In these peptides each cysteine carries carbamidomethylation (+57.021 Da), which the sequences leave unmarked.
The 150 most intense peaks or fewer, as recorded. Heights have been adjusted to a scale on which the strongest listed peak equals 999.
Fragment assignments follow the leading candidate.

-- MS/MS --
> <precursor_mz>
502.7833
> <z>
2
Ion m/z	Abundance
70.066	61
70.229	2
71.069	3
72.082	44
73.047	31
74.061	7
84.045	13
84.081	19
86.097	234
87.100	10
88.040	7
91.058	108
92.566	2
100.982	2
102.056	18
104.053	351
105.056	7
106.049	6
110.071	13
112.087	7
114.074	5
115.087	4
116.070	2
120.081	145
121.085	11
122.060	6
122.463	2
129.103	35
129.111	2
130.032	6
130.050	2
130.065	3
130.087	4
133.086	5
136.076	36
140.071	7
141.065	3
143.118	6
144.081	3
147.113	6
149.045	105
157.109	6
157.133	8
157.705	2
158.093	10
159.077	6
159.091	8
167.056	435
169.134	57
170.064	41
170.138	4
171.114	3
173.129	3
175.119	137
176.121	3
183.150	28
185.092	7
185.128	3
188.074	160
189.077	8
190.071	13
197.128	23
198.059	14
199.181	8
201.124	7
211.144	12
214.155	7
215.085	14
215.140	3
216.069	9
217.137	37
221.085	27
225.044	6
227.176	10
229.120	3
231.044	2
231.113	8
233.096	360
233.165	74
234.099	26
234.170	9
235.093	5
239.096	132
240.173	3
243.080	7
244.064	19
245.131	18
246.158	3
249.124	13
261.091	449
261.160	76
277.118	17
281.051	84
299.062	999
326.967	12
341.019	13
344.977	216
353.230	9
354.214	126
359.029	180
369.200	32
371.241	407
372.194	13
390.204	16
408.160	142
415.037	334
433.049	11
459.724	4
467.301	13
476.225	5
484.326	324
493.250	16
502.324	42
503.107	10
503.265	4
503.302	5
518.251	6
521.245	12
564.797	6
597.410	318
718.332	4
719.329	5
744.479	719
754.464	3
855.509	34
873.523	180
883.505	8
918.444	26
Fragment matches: 175.119 y1; 371.241 y3; 484.326 y4; 597.410 y5; 744.479 y6; 873.523 y7; 261.091 b2; 408.160 b3; 521.245 b4; 157.109 y1-H2O; 158.093 y1-NH3; 353.230 y3-H2O; 354.214 y3-NH3; 467.301 y4-NH3; 855.509 y7-H2O; 243.080 b2-H2O; 233.096 a2; 493.250 a4; 169.134 internal PV-CO; 183.150 internal IP-CO; 197.128 internal PV; 199.181 internal LI-CO; 211.144 internal IP; 227.176 internal LI; 233.165 internal FL-CO; 249.124 internal EF-CO; 261.160 internal FL; 277.118 internal EF; 372.194 internal EFL-H2O; 390.204 internal EFL; 70.066 imm. P; 72.082 imm. V; 84.045 imm. E-H2O; 86.097 imm. L/I; 102.056 imm. E; 104.053 imm. M; 112.087 imm. R-NH3; 120.081 imm. F; 71.069 imm. P iso1; 87.100 imm. L/I iso1; 105.056 imm. M iso1; 121.085 imm. F iso1; 170.138 internal PV-CO iso1; 176.121 y1 iso1; 234.099 a2 iso1; 234.170 internal FL-CO iso1
Hits:
* MEFLIPVR, 0.99
Mods: none; Precursor mass error: -0.4 ppm; Bonds covered: 6 of 7; Observed mass: 1003.552 Da

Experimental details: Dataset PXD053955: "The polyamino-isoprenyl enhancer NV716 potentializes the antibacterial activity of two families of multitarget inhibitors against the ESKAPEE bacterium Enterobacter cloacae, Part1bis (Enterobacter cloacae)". Sample origin: Enterobacter cloacae. Sample conditions: strain: ATCC 23355; material: cell lysate; extract: streptavidin enrichment of click-labelled proteins. The digesting enzyme was trypsin. Recorded on Q Exactive Plus. Charge deconvolution was applied to those fragments whose charge was readable.